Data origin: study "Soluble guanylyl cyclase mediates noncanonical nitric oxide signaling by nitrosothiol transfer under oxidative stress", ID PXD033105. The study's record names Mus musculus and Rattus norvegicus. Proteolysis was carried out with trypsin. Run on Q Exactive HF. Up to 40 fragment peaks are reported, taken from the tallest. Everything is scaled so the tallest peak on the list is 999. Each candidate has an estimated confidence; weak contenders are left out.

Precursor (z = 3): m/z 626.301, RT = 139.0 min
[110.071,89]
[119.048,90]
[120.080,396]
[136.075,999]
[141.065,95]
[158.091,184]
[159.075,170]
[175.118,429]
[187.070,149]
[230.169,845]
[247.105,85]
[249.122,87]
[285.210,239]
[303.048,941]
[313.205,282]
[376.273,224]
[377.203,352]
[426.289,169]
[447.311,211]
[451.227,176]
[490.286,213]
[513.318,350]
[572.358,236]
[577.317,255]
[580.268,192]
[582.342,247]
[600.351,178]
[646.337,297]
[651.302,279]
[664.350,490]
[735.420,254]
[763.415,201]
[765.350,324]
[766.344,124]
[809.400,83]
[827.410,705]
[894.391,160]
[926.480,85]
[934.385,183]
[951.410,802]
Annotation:
120.080: imm F
136.075: imm Y
158.091: y(1)-NH3+
159.075: internal GE-CO
175.118: y(1)+
187.070: internal GE
230.169: tag ion
377.203: b(1)+
426.289: b(2)-CH4SO+
451.227: y(3)+
490.286: b(2)+
513.318: b(3)-CH4SO+
577.317: b(3)+
580.268: y(4)+
600.351: b(4)-CH4SO+
646.337: b(4)-H2O+
651.302: y(5)+
664.350: b(4)+
763.415: b(5)-CH4SO+
765.350: y(6)+
809.400: b(5)-H2O+
827.410: b(5)+
894.391: y(7)+
926.480: b(6)+
934.385: y(8)-NH3+
951.410: y(8)+
Candidate sequences:
1) [+229.1629]-M[+15.9949]ISSYVGENAEFER (confidence 99%)
Formula: C78[13C]4H126N19[15N]O28S | Monoisotopic mass: 1875.8876 Da | Share of listed intensity explained: 73% | Bonds covered: 12 of 13 | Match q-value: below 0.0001 | Precursor neutral mass: 1875.881 Da